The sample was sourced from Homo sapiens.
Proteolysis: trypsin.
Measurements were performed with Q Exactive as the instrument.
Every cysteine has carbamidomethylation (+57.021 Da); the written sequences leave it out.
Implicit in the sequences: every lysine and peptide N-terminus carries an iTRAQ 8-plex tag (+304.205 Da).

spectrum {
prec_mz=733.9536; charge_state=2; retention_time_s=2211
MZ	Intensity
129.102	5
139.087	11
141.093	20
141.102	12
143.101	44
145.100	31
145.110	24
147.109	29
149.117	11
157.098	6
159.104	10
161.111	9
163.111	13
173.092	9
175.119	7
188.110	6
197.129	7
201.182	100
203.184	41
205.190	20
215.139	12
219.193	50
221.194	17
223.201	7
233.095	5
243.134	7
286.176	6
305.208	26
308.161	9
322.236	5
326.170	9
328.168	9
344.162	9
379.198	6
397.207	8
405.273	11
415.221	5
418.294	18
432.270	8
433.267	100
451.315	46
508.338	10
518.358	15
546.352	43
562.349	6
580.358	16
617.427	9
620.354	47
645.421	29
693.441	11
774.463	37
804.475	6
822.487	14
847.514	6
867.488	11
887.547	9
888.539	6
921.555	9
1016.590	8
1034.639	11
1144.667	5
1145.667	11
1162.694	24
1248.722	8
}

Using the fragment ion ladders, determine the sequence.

The precursor ion (m/z 733.9536, charge 2+) has a neutral mass of 1465.893 Da.

Here is the y series, read from the C-terminus and starting from water plus a proton (19.018):
y1 451.315: +432.297 = K(+304.21)
y2 580.358: +129.043 = E
y3 693.441: +113.083 = L/I
y4 822.487: +129.046 = E
y5 921.555: +99.068 = V
y6 1034.639: +113.084 = L/I
MH+ minus the last y ion: 432.26 = Q with the terminal +304.21

b ladder from the N-terminus, baseline proton = 1.007:
b1 433.267: +432.260 = Q with the terminal +304.21
b2 546.352: +113.085 = L/I
b3 645.421: +99.069 = V
b4 774.463: +129.042 = E
b5 887.547: +113.084 = L/I
b6 1016.590: +129.043 = E
How far from the last b ion to MH+ minus water? 432.30 = K(+304.21)

Spectrum assigned to QLVEIEK (calc. 1465.897 Da). The masses do not tell L from I, so that choice is not read from the ladders.

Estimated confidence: 0.98
Interpreted peaks:
m/z 451.32: y1
m/z 580.36: y2
m/z 693.44: y3
m/z 822.49: y4
m/z 921.56: y5
m/z 1034.64: y6
m/z 433.27: b1
m/z 546.35: b2
m/z 645.42: b3
m/z 774.46: b4
m/z 887.55: b5
m/z 1016.59: b6
m/z 562.35: y2-H2O
m/z 804.48: y4-H2O
m/z 405.27: a1
m/z 518.36: a2
m/z 617.43: a3